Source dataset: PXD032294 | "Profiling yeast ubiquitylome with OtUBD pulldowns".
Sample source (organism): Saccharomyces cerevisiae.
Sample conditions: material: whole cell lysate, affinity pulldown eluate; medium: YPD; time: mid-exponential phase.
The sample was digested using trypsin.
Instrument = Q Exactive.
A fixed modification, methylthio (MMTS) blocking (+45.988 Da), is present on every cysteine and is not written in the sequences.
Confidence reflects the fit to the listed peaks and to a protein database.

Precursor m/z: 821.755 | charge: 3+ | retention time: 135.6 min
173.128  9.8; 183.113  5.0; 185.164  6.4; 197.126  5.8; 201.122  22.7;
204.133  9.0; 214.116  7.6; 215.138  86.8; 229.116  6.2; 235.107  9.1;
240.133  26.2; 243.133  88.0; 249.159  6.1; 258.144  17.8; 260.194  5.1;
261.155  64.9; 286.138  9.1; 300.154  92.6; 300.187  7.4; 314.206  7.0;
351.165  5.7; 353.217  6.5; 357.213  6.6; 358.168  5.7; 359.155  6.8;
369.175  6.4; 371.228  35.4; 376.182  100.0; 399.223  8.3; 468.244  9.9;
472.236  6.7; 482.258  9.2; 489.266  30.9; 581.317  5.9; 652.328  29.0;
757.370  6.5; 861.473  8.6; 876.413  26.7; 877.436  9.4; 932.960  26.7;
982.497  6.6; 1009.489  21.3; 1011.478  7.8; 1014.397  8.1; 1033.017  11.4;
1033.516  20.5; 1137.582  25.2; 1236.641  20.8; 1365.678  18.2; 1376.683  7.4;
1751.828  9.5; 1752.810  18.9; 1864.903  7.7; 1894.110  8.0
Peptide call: LEGVTVLGDDVEVKDEIYIN(+0.98)GGK
ID confidence: confident
Mods: deamidation on N20; Molecular formula: C108H175N25O40; Monoisotopic mass: 2462.2428 Da; Intensity explained: 85%; Bond coverage: 15 of 22; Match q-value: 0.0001; Neutral mass: 2462.243 Da
Peak identities:
y2 +GK 204.133
y3 +G 261.155
y4 +N(+0.98) 376.182
y5 +I 489.266
y6 +Y 652.328
y9 +DEI 1009.489
y10 +K 1137.582
y11 +V 1236.641
y12 +E 1365.678
y16 1751.828
y16 2+ 876.413
y17 +L 1864.903
y17 2+ 932.960
y18 2+ +V 982.497
y19 2+ +T 1033.017
b2 +LE 243.133
b3 +G 300.154
b4 +V 399.223
y4-H2O 358.168
y4-NH3 359.155
y5-NH3 472.236
b5-H2O 482.258
a2 215.138
a4 371.228
int. VT-CO 173.128
int. VT-H2O 183.113
int. VT 201.122
int. VE 229.116
int. GVT-H2O 240.133
int. GVT 258.144
int. EGV 286.138
int. TVL 314.206
int. EVK 357.213
y19 2+ iso1 1033.516